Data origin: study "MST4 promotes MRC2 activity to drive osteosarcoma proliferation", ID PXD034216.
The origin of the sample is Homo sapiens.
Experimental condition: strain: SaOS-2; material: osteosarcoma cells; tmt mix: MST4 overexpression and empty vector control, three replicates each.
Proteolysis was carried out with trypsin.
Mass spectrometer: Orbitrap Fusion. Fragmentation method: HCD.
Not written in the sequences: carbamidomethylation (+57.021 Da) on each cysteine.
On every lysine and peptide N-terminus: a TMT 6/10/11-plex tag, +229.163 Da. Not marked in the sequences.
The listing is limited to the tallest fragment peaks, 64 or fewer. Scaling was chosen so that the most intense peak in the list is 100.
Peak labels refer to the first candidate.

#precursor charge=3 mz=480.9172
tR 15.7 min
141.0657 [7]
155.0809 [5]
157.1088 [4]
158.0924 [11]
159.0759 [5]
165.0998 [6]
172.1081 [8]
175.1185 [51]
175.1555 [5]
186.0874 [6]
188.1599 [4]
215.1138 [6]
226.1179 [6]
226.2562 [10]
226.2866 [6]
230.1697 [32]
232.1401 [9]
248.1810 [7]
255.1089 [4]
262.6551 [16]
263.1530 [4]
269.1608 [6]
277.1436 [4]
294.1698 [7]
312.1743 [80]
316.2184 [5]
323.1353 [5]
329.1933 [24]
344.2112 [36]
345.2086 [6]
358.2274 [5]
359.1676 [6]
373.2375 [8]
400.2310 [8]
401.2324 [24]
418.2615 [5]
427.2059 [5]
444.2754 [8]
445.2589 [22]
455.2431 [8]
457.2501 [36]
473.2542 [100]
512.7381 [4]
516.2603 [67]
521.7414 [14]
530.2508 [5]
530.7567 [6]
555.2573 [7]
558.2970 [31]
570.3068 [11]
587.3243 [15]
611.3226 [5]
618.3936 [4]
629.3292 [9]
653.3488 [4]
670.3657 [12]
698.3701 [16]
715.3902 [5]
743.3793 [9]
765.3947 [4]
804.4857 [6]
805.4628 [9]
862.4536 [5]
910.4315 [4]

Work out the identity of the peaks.
y1 +R	175.1185
y2 +G	232.1401
y3 +P	329.1933
y3++	165.0998
y4 +A	400.2310
y5 +G	457.2501
y6 +T	558.2970
y7 +A	629.3292
y8 +N	743.3793
b1 +N	344.2112
b2 +E	473.2542
b3 +P	570.3068
b4 +Q	698.3701
y1-H2O	157.1088
y1-NH3	158.0924
y2-NH3	215.1138
y7-H2O	611.3226
b2-H2O	455.2431
a1	316.2184
a2	445.2589
a4	670.3657
internal-TG-H2O	141.0657
internal-PG	155.0809
internal-TG	159.0759
internal-NA	186.0874
internal-PQ	226.1179
tag ion	230.1697

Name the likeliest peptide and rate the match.
NEPQNATGAPGR
Chance of being right: 99%

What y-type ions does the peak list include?
y1, y2, y3, y4, y5, y6, y7 and y8.

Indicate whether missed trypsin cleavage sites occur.
No, none.

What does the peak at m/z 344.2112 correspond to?
The m/z 344.2112 peak is b1, meaning the first residue (N), charge 1+.

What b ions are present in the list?
b1, b2, b3 and b4.